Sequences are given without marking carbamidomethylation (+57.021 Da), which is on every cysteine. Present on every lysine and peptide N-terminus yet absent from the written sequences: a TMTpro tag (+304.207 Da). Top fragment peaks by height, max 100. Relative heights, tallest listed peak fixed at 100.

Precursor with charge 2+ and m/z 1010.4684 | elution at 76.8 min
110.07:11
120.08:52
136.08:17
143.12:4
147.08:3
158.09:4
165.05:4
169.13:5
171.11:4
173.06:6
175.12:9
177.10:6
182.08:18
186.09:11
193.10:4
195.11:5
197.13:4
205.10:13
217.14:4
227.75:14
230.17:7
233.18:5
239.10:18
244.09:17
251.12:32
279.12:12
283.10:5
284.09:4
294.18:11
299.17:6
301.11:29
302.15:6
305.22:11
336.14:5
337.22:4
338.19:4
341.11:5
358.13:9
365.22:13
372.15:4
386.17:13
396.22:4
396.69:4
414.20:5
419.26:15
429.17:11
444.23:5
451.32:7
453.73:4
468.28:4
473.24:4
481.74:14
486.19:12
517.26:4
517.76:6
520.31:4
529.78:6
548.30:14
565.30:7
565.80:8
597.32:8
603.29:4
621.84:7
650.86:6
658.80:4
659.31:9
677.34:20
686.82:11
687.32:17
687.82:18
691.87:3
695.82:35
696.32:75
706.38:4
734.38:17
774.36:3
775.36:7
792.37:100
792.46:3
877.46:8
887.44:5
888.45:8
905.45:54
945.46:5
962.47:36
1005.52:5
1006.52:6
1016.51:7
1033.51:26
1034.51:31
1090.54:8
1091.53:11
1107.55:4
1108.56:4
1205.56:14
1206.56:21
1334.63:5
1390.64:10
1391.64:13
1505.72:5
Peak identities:
immonium F: 120.08
immonium Y: 136.08
y1: 182.08
int(GAG): 186.09
y2: 239.10
int(AGD): 244.09
int(QGL): 299.17
int(GDQ): 301.11
int(GLM): 302.15
tag ion: 305.22
int(MFG): 336.14
int(GDQG): 358.13
int(AGDQ): 372.15
y3: 386.17
int(DQGL): 414.20
b1: 419.26
a2: 520.31
b2: 548.30
b3: 677.34
y6: 687.32
b4-H2O: 774.36
b4: 792.37
a5: 877.46
b5-H2O: 887.44
b5: 905.45
b6: 962.47
a7: 1005.52
a7 isotope: 1006.52
b7: 1033.51
b7 isotope: 1034.51
b8: 1090.54
b9: 1205.56
b11: 1390.64
b11 isotope: 1391.64
Peptide matches:
* NEEDIGAGDQGLMFGY (99%)
Molecular formula: C81[13C]7H131N19[15N]2O31S
Bonds covered: 14 of 15
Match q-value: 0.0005
From protein: S-adenosylmethionine synthase isoform type-2 (MAT2A, P31153)
Measured neutral mass: 2018.922 Da

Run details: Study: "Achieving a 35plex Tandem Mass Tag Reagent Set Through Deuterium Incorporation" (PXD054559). The sample was prepared from Homo sapiens. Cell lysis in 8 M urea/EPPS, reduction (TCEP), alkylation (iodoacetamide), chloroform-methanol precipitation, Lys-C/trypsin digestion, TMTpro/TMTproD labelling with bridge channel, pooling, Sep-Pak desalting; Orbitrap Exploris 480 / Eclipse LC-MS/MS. Cleaved with trypsin. Spectra were acquired by HCD fragmentation.